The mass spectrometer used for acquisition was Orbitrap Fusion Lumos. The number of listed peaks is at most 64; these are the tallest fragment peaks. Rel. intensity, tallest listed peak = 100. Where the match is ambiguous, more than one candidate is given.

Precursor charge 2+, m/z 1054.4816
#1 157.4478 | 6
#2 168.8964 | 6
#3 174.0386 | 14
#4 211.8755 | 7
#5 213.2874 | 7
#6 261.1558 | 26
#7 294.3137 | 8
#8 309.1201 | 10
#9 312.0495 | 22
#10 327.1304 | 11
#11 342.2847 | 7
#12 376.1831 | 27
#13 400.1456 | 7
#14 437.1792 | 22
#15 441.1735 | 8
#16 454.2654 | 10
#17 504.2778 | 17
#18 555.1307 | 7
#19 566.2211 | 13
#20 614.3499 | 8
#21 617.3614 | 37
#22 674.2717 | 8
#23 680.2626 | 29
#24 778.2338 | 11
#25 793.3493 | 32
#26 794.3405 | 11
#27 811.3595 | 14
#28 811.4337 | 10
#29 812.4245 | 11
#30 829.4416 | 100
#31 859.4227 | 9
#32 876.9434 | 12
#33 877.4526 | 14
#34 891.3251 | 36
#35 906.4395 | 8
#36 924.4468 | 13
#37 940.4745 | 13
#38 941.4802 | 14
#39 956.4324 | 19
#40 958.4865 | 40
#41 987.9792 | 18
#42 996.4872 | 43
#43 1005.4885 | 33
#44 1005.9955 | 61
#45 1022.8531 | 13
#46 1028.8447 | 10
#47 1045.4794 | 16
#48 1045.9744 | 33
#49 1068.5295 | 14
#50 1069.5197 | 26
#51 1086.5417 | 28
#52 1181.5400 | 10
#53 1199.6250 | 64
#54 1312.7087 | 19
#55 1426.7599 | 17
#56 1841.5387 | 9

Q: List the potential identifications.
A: EQS[Phospho]QENILQEPDLKDNK - firm

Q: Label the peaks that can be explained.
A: 261.16 (y2) | 376.18 (y3) | 504.28 (y4) | 617.36 (y5) | 829.44 (y7) | 958.49 (y8) | 1086.54 (y9) | 1199.63 (y10) | 1312.71 (y11) | 1426.76 (y12) | 811.43 (y7-H2O) | 940.47 (y8-H2O) | 1068.53 (y9-H2O) | 1069.52 (y9-NH3) | 876.94 (y15-H3PO4++) | 327.13 (b3-H3PO4) | 778.23 (b6-H2O) | 811.36 (b7-H3PO4) | 891.33 (b7-H2O) | 924.45 (b8-H3PO4) | 1181.54 (b10-H3PO4) | 1005.49 (p-H3PO4++) | 1045.48 (p-H2O++) | 1045.97 (p-NH3++) | 454.27 (internal PDLK) | 877.45 (y15-H3PO4++ iso1) | 941.48 (y8-H2O iso1) | 1006.00 (p-H3PO4++ iso1)

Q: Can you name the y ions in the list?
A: y2, y3, y4, y5, y7, y8, y9, y10, y11 and y12.

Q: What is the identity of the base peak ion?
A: m/z 829.4416, ion y7, the last 7 residues (PDLKDNK), charge 1+.

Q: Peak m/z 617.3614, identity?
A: The ion observed at m/z 617.3614 is y5. It represents the last 5 residues (LKDNK), charge 1+.